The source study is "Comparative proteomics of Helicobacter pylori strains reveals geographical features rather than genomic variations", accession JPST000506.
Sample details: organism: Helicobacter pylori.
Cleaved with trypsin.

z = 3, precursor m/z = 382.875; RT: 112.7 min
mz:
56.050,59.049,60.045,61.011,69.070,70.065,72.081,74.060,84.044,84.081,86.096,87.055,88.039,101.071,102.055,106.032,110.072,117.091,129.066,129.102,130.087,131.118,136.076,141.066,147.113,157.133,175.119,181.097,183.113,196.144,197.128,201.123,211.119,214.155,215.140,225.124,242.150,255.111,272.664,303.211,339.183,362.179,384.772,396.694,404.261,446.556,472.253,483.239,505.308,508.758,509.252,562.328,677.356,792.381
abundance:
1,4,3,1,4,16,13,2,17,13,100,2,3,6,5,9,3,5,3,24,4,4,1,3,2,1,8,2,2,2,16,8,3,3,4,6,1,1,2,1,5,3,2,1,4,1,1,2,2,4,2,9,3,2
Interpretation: IQLDDGTTKR
Certainty: 0.99
Other candidates: n/a
Modifications: none
Formula: C47H83N15O18
Explained intensity: 55%
Backbone bonds with an ion: 8 of 9
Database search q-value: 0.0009
Protein match: Large ribosomal subunit protein bL28 (rpmB, P66142)
Precursor neutral mass: 1145.603 Da
Order not shown by the fragments: I1-Q2
What each peak is:
m/z 175.12: y_1 +R
m/z 303.21: y_2 +K
m/z 404.26: y_3 +T
m/z 505.31: y_4 +T
m/z 562.33: y_5 +G
m/z 677.36: y_6 +D
m/z 339.18: y_6++
m/z 792.38: y_7 +D
m/z 396.69: y_7++
m/z 242.15: b_2 +IQ
m/z 272.66: y_5-H2O++
m/z 508.76: y_9-NH3++
m/z 225.12: b_2-NH3
m/z 214.16: a_2
m/z 74.06: immonium T
m/z 84.04: immonium Q-NH3
m/z 84.08: immonium K-NH3
m/z 86.10: immonium L/I
m/z 88.04: immonium D
m/z 101.07: immonium Q